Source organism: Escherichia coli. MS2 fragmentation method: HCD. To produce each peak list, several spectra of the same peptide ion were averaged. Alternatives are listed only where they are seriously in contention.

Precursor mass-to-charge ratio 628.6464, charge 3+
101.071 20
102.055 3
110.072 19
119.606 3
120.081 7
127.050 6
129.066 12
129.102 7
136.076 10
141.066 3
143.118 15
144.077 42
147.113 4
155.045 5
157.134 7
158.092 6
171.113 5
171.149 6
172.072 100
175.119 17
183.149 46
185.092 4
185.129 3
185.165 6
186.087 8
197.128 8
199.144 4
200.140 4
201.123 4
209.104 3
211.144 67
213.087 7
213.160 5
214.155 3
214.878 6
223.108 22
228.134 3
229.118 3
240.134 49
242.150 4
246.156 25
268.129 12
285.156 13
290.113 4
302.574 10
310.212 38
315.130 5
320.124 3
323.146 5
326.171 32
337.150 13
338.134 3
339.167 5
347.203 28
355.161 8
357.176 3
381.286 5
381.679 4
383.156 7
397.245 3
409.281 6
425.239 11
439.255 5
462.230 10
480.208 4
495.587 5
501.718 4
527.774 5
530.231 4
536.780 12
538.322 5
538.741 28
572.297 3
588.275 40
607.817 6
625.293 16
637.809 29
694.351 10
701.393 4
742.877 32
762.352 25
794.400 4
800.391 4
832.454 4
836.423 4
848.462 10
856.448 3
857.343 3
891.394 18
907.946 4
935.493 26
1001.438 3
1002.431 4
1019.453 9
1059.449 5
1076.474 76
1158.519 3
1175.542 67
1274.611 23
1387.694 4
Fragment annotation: y1+ +R at 175.12, y2+ +A at 246.16, y3+ +T at 347.20, y4+ +D at 462.23, y5+ +Y at 625.29, y6+ +H at 762.35, y6++ at 381.68, y7+ +E at 891.39, y8+ +Q at 1019.45, y9+ +G at 1076.47, y9++ at 538.74, y10+ +V at 1175.54, y10++ at 588.28, y11+ +V at 1274.61, y11++ at 637.81, y12+ +L at 1387.69, y12++ at 694.35, y13++ +P at 742.88, y13+++ at 495.59, y14++ +D at 800.39, b1+ +[Carbamyl]-Q at 172.07, b2+ +L at 285.16, y1-NH3+ at 158.09, y4-NH3++ at 223.11, y8-H2O+ at 1001.44, y8-NH3+ at 1002.43, y8-NH3++ at 501.72, y9-NH3+ at 1059.45, y9-NH3++ at 530.23, y10-NH3+ at 1158.52, b2-NH3+ at 268.13, b3-NH3+ at 383.16, b4-NH3+ at 480.21, a1+ at 144.08, internal VV-CO at 171.15, internal PL-CO at 183.15, internal DP-CO at 185.09, internal LV-CO at 185.17, internal GQ at 186.09, internal VV at 199.14, internal LD-CO at 201.12, internal PL at 211.14, internal DP at 213.09, internal LV at 213.16, internal LD at 229.12, internal PLV at 310.21, internal GQE at 315.13, internal LDP at 326.17, internal PLVV at 409.28, internal DPLV at 425.24, internal LDPL at 439.26, Imm-Q at 101.07, Imm-E at 102.06, Imm-H at 110.07, Imm-Y at 136.08
Peptide: [Carbamyl]-QLDPLVVGQEHYDTAR (very strong)
Modified residues: carbamylation on the N-terminus; Chemical formula: C81H126N24O28; Monoisotopic mass: 1882.9173 Da; Residues the ladder does not order: none